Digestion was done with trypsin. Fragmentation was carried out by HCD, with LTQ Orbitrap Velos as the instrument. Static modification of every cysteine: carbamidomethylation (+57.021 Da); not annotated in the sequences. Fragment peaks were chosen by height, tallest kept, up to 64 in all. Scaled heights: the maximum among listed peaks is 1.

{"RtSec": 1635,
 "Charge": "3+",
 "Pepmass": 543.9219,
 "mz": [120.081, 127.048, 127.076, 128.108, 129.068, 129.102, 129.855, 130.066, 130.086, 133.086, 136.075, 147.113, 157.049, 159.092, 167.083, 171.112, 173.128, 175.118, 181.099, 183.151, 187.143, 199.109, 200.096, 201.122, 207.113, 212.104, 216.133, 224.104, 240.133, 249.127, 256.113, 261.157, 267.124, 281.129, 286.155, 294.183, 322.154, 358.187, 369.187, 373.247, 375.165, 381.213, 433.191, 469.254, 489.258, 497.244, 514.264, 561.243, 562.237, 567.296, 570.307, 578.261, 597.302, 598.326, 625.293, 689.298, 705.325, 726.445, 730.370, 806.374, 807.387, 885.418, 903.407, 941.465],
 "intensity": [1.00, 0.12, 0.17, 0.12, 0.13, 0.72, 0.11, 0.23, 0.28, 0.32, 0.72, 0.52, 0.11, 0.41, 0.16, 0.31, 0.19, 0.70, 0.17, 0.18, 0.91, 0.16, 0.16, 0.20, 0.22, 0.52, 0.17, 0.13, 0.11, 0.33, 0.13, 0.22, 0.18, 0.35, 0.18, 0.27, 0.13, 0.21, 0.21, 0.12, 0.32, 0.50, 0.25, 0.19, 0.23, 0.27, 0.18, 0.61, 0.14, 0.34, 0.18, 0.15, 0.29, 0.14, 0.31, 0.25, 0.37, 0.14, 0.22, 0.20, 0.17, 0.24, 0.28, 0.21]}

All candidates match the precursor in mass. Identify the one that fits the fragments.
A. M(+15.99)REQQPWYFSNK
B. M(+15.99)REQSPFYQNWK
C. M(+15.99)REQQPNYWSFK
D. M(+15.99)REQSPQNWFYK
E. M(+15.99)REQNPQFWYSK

C: M(+15.99)REQQPNYWSFK. Matched b and y ions by option: 7 for A, 5 for B, 10 for C, 5 for D and 6 for E.

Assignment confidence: 99%
Fragment matches:
* 120.081 = immonium F
* 129.102 = y1-H2O
* 130.086 = y1-NH3
* 136.075 = immonium Y
* 147.113 = y1
* 159.092 = immonium W
* 281.129 = b4²⁺
* 294.183 = y2
* 381.213 = y3
* 433.191 = b3
* 561.243 = b4
* 567.296 = y4
* 689.298 = b5
* 730.370 = y5
* 941.465 = y7